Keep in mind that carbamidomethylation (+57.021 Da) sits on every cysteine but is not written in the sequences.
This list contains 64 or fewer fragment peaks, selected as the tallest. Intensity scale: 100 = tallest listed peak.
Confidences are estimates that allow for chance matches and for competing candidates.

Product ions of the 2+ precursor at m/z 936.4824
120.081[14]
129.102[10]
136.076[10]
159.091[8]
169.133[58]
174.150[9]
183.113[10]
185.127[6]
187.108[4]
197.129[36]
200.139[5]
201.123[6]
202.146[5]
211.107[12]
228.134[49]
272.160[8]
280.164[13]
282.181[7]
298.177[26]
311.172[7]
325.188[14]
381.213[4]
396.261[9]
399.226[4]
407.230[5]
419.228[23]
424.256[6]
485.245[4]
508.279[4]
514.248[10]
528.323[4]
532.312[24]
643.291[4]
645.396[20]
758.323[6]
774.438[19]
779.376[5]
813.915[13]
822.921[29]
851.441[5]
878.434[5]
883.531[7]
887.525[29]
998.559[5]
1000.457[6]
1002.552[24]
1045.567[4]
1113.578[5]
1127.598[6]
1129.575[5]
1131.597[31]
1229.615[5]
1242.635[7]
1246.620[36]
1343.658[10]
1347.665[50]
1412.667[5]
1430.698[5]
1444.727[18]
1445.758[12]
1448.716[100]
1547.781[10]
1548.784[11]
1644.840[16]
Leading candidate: LNPVTTDEDLEIIFSR(+10) [almost certain, 99%]
Modified residues: a heavy SILAC label on R16; Elemental formula: C76[13C]6H132N16[15N]4O29; Calculated mass: 1870.9552 Da; Precursor error: -2.6 ppm; Intensity explained: 81%; Bond coverage: 14 of 15; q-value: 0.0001; Source protein: Peptidyl-prolyl cis-trans isomerase-like 4 (PPIL4, Q8WUA2); Species: Homo sapiens; Observed mass: 1870.950 Da; Order not fixed by the main ion series: L1-N2
Peak labels:
* 120.081 = F immonium
* 169.133 = internal-PV-CO
* 183.113 = internal-VT-H2O
* 185.127 = y1
* 197.129 = internal-PV
* 200.139 = a2
* 201.123 = internal-VT
* 211.107 = b2-NH3
* 228.134 = b2
* 272.160 = y2
* 280.164 = internal-PVT-H2O
* 298.177 = internal-PVT
* 311.172 = internal-NPV
* 325.188 = b3
* 396.261 = a4
* 399.226 = internal-PVTT
* 407.230 = b4-NH3
* 419.228 = y3
* 424.256 = b4
* 508.279 = b5-NH3
* 514.248 = internal-PVTTD
* 532.312 = y4
* 643.291 = internal-PVTTDE
* 645.396 = y5
* 774.438 = y6
* 813.915 = y14-H2O^2+
* 822.921 = y14^2+
* 887.525 = y7
* 1002.552 = y8
* 1113.578 = y9-H2O
* 1131.597 = y9
* 1246.620 = y10
* 1347.665 = y11
* 1430.698 = y12-H2O
* 1448.716 = y12
* 1547.781 = y13
* 1548.784 = y13 13C
* 1644.840 = y14

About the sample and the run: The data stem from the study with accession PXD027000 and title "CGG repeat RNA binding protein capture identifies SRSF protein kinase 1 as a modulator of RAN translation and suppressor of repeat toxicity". The sample was taken from Homo sapiens. Recorded for this sample: strain: HEK293T; material: cells; extract: FLAG pull-down of PP7-tagged RNA. Cleaved with trypsin. The instrument was Orbitrap Fusion, and the fragmentation method was HCD.